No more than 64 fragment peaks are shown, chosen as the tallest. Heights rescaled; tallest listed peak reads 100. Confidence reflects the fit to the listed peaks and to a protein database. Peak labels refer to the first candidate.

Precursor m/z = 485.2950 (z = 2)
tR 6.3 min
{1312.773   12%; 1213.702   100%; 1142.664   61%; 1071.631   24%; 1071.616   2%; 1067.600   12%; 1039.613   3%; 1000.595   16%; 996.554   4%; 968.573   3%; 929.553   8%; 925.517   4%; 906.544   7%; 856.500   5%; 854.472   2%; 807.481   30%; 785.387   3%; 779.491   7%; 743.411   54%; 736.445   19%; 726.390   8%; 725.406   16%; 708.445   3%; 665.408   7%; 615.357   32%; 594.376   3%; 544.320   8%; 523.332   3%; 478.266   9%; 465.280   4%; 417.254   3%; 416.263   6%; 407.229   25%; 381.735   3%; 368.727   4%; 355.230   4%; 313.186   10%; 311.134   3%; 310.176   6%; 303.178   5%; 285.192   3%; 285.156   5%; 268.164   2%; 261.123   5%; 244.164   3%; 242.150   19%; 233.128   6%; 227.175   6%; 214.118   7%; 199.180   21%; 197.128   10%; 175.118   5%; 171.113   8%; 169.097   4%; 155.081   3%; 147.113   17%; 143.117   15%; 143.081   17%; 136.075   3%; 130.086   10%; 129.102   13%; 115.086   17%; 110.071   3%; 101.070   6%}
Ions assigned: immonium Q 101.070, y(1) 175.118, a(2) 199.180, b(2) 227.175, y(2) 303.178, internal-LQA 313.186, b(3) 355.230, y(3) 416.263, y(4) 544.320, y(5) 615.357, y(6)-NH3 726.390, y(6) 743.411, y(7) 856.500
Sequences that fit:
  LLQAQIQR (confidence 99%)
Mods: none
Elemental formula: C42H76N14O12
Precursor error: -1.3 ppm
Share of listed intensity explained: 23%
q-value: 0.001
Residues whose order the peaks leave open: none

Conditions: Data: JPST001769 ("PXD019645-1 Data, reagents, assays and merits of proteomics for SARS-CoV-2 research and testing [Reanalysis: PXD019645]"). The peptides result from digestion with trypsin. The spectra were recorded on Orbitrap Fusion Lumos.